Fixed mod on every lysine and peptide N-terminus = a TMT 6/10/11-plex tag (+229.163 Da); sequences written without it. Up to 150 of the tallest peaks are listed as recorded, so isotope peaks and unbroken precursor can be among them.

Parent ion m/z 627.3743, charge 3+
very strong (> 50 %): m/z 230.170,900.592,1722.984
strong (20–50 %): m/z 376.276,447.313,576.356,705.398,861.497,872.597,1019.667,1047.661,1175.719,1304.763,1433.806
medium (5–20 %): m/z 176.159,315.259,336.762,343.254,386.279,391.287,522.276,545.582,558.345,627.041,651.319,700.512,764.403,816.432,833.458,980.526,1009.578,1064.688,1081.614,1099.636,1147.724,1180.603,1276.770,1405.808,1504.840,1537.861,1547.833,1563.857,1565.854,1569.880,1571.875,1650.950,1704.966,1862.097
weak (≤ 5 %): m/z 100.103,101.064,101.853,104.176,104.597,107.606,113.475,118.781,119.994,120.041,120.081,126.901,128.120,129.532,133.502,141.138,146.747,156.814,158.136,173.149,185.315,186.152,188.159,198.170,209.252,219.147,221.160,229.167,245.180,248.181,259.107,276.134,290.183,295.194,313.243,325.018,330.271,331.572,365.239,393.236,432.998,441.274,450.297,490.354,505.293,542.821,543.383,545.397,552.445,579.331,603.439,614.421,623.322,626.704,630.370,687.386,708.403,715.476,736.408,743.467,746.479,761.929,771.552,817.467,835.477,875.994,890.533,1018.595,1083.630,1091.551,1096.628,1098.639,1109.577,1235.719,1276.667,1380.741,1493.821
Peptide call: LKAEFQEEAK [0.99]
Modified residues: only the fixed ones
Formula: C77[13C]12H145N16[15N]3O24
Mass error: -0.7 ppm
Bonds covered: 9 of 9
Organism: Canis lupus
Residues whose order the peaks leave open: none
Peak assignments: 120.081 (immonium F), 230.170 (cleaved tag), 276.134 (FQ internal), 315.259 (a(1)), 343.254 (b(1)), 376.276 (y(1)), 386.279 (b(3) 2+), 447.313 (y(2)), 558.345 (y(3)-H2O), 576.356 (y(3)), 687.386 (y(4)-H2O), 700.512 (b(2)), 705.398 (y(4)), 708.403 (b(8)-H2O 2+), 771.552 (b(3)), 816.432 (y(5)-NH3), 833.458 (y(5)), 872.597 (a(4)), 900.592 (b(4)), 980.526 (y(6)), 1019.667 (a(5)), 1047.661 (b(5)), 1091.551 (y(7)-H2O), 1109.577 (y(7)), 1147.724 (a(6)), 1175.719 (b(6)), 1180.603 (y(8)), 1276.770 (a(7)), 1304.763 (b(7)), 1405.808 (a(8)), 1433.806 (b(8)), 1504.840 (b(9)), 1537.861 (y(9))

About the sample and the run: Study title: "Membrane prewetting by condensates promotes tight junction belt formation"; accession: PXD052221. The sample was sourced from Canis lupus familiaris. The protease used was trypsin. What were the spectra measured on? Orbitrap Fusion Lumos.